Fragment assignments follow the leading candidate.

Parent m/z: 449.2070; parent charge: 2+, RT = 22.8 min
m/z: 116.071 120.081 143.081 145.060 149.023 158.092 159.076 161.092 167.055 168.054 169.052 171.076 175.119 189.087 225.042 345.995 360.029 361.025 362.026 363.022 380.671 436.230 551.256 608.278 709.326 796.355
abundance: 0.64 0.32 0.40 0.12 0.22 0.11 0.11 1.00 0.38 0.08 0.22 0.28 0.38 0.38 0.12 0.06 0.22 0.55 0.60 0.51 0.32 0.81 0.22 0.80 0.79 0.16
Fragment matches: {"175.12": "y1", "436.23": "y3", "551.26": "y4", "608.28": "y5", "709.33": "y6", "796.36": "y7", "189.09": "b2", "158.09": "y1-NH3", "171.08": "b2-H2O", "161.09": "a2", "159.08": "TG internal", "120.08": "Imm-F"}
Suggested sequence: TSTGDFNR
Conf.: 99%
PTMs: none
Elemental formula: C36H56N12O15
Backbone bonds with an ion: 6 of 7
Protein match: Thrombospondin-4 (THBS4, F7E0P3)
Specificity: one end was not made by the enzyme

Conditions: The biological source of the sample is Equus caballus. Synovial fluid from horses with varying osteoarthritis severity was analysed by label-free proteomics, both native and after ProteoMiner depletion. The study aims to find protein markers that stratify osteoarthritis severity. Recorded for this sample: material: synovial fluid; extract: ProteoMiner depleted. For digestion, trypsin was used. The mass spectrometer used for acquisition was Q Exactive.